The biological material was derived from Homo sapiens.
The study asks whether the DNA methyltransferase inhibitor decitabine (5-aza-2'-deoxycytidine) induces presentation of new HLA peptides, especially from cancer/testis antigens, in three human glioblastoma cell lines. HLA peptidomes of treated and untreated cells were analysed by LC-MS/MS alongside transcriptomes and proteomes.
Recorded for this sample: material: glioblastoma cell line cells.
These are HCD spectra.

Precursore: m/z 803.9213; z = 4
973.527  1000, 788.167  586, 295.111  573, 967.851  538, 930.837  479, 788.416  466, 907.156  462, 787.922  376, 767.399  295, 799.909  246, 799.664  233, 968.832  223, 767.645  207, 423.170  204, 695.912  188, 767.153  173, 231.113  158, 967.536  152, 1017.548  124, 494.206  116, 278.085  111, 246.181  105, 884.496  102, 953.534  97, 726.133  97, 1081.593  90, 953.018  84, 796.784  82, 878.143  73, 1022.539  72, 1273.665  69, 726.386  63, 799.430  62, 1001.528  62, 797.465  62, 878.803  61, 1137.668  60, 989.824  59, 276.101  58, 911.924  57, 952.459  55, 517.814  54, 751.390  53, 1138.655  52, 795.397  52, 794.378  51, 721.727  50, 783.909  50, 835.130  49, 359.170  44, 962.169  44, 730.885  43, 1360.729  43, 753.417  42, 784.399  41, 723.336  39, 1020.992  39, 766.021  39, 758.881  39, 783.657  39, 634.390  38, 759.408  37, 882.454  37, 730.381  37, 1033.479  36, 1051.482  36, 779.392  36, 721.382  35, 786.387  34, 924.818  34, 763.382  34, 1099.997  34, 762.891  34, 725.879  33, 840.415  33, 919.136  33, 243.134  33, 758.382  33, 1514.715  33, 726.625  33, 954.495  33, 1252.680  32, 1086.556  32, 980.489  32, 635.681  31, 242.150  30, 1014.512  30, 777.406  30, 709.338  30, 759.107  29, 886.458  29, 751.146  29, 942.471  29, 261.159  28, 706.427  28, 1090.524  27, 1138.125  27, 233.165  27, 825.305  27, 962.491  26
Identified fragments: 246.181 y2; 634.390 y6; 517.814 y9 2+; 695.912 y12 2+; 753.417 y13 2+; 884.496 y15 2+; 953.018 y16 2+; 635.681 y16 3+; 1017.548 y17 2+; 1081.593 y18 2+; 721.382 y18 3+; 1138.125 y19 2+; 796.784 y20 3+; 835.130 y21 3+; 878.143 y22 3+; 907.156 y23 3+; 930.837 y24 3+; 973.527 y25 3+; 1022.539 y26 3+; 767.153 y26 4+; 295.111 b2; 423.170 b3; 494.206 b4; 825.305 b7; 1051.482 b9; 723.336 b12 2+; 911.924 b15 2+; 989.824 b25 3+; 231.113 b2-CH4SO; 359.170 b3-CH4SO; 1033.479 b9-H2O; 787.922 parent-CH4SO 4+; 799.664 parent-NH3 4+; 242.150 int(AGL); 276.101 int(M[Oxidation]Q); 767.399 y26 4+ isotope; 767.645 y26 4+ 2nd isotope; 788.167 parent-CH4SO 4+ isotope; 788.416 parent-CH4SO 4+ 2nd isotope; 799.909 parent-NH3 4+ isotope
First choice: FM[Oxidation]QASEDLLKEHYVDLKDRPFFAGLVK 0.99
Modified residues: oxidation on M2; Calculated monoisotopic mass: 3211.6376 Da; Precursor error: +5.7 ppm; Matched intensity: 68%; Bonds covered: 17 of 26